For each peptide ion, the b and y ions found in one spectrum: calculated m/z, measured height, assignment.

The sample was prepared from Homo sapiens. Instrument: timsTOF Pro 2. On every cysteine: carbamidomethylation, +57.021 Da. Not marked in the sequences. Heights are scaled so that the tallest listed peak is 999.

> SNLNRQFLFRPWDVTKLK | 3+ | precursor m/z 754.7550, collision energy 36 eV
487.264/780 (b(8)²⁺)
585.310/712 (b(5))
588.408/739 (y(5))
638.849/807 (b(10)²⁺)
837.929/506 (b(13)²⁺)
860.437/472 (b(7))
887.463/616 (b(14)²⁺)
937.987/999 (b(15)²⁺)
973.521/622 (b(8))
1002.034/452 (b(16)²⁺)
1058.576/513 (b(17)²⁺)

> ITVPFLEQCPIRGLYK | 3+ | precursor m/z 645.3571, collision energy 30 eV
411.260/204 (b(4))
567.808/390 (y(9)²⁺)
632.329/259 (y(10)²⁺)
671.413/129 (b(6))
688.871/381 (y(11)²⁺)
762.406/388 (y(12)²⁺)
810.932/999 (y(13)²⁺)
812.948/182 (b(14)²⁺)
846.520/199 (y(7))
860.466/235 (y(14)²⁺)
910.990/158 (y(15)²⁺)
1263.651/156 (y(10))

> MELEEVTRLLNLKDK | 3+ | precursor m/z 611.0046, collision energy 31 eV
261.090/654 (b(2))
503.217/57 (b(4))
503.319/817 (y(4))
600.377/415 (y(10)²⁺)
664.898/855 (y(11)²⁺)
721.390/616 (b(12)²⁺)
729.420/628 (y(12)²⁺)
730.446/603 (y(6))
785.962/710 (y(13)²⁺)
832.376/490 (b(7))
842.951/427 (b(14)²⁺)
850.483/999 (y(14)²⁺)
988.477/402 (b(8))
1214.645/377 (b(10))

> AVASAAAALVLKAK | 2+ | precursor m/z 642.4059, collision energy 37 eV
218.150/340 (y(2))
242.150/390 (b(3))
329.182/383 (b(4))
346.245/503 (y(3))
400.219/487 (b(5))
459.329/487 (y(4))
471.256/500 (b(6))
542.293/319 (b(7))
558.397/462 (y(5))
613.330/558 (b(8))
671.481/202 (y(6))
726.414/138 (b(9))
742.519/735 (y(7))
813.556/999 (y(8))
825.483/177 (b(10))
884.593/829 (y(9))
938.567/170 (b(11))
955.630/818 (y(10))
1042.662/733 (y(11))
1113.699/620 (y(12))
1137.699/129 (b(13))
1212.767/113 (y(13))

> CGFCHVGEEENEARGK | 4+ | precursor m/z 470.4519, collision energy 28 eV
216.140/158 (y(4)²⁺)
360.235/999 (y(3))
365.128/631 (b(3))
409.657/992 (b(7)²⁺)
431.272/338 (y(4))
560.315/961 (y(5))
609.291/586 (y(11)²⁺)
660.243/180 (b(11)²⁺)
662.217/789 (b(5))
674.358/879 (y(6))
677.821/743 (y(12)²⁺)
761.286/639 (b(6))
803.401/526 (y(7))
818.307/398 (b(7))
932.443/195 (y(8))
947.350/826 (b(8))

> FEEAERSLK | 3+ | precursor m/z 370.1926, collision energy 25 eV
316.690/717 (y(5)²⁺)
347.229/321 (y(3))
416.730/376 (y(7)²⁺)
481.251/999 (y(8)²⁺)
503.330/403 (y(4))
632.373/494 (y(5))
703.410/415 (y(6))
832.452/333 (y(7))
849.374/345 (b(7))

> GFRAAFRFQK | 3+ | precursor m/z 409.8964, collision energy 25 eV
205.097/628 (b(2))
361.198/371 (b(3))
403.725/999 (b(7)²⁺)
432.235/578 (b(4))
477.259/578 (b(8)²⁺)
503.272/333 (b(5))
512.296/698 (y(8)²⁺)
541.288/163 (b(9)²⁺)
578.341/358 (y(4))
585.830/704 (y(9)²⁺)
650.341/377 (b(6))
725.409/496 (y(5))
806.442/408 (b(7))

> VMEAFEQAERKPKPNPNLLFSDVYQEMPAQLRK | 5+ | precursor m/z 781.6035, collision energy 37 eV
356.727/793 (y(6)²⁺)
544.357/999 (y(4))
550.798/674 (y(9)²⁺)
615.394/602 (y(5))
632.329/373 (y(10)²⁺)
712.446/801 (y(6))
739.377/634 (y(12)²⁺)
782.893/476 (y(13)²⁺)
843.487/516 (y(7))
856.427/888 (y(14)²⁺)
878.446/690 (b(15)²⁺)
912.969/87 (y(15)²⁺)
972.530/333 (y(8))
983.994/833 (b(17)²⁺)
1026.533/753 (y(17)²⁺)
1097.078/547 (b(19)²⁺)
1100.588/880 (y(9))
1170.612/389 (b(20)²⁺)
1180.607/523 (y(20)²⁺)
1263.651/991 (y(10))
1271.642/611 (b(22)²⁺)
1466.737/380 (b(25)²⁺)

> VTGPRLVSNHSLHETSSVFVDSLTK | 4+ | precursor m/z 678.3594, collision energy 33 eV
248.160/297 (y(2))
361.245/139 (y(3))
405.224/354 (y(7)²⁺)
448.277/328 (y(4))
454.758/65 (y(8)²⁺)
531.296/159 (b(10)²⁺)
563.304/258 (y(5))
574.812/291 (b(11)²⁺)
592.314/625 (y(11)²⁺)
624.383/167 (b(6))
631.354/368 (b(12)²⁺)
662.372/739 (y(6))
699.884/382 (b(13)²⁺)
723.451/337 (b(7))
725.365/269 (y(13)²⁺)
764.405/289 (b(14)²⁺)
809.440/999 (y(7))
810.483/82 (b(8))
814.929/317 (b(15)²⁺)
858.445/277 (b(16)²⁺)
893.952/173 (y(16)²⁺)
901.961/331 (b(17)²⁺)
908.509/306 (y(8))
924.526/105 (b(9))
950.974/388 (y(17)²⁺)
951.495/277 (b(18)²⁺)
995.541/291 (y(9))
1025.029/311 (b(19)²⁺)
1061.585/221 (b(10))
1074.563/153 (b(20)²⁺)
1082.573/167 (y(10))
1148.617/161 (b(11))
1178.616/91 (y(21)²⁺)
1261.701/153 (b(12))

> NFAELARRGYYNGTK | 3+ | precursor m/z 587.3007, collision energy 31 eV
333.156/428 (b(3))
462.198/129 (b(4))
508.275/500 (b(9)²⁺)
582.288/244 (y(5))
589.807/370 (b(10)²⁺)
593.310/309 (y(10)²⁺)
646.320/363 (b(6))
649.852/528 (y(11)²⁺)
671.339/453 (b(11)²⁺)
714.373/424 (y(12)²⁺)
728.360/255 (b(12)²⁺)
745.352/374 (y(6))
749.892/999 (y(13)²⁺)
756.871/539 (b(13)²⁺)
802.373/439 (y(7))
802.421/259 (b(7))
807.395/183 (b(14)²⁺)
823.426/352 (y(14)²⁺)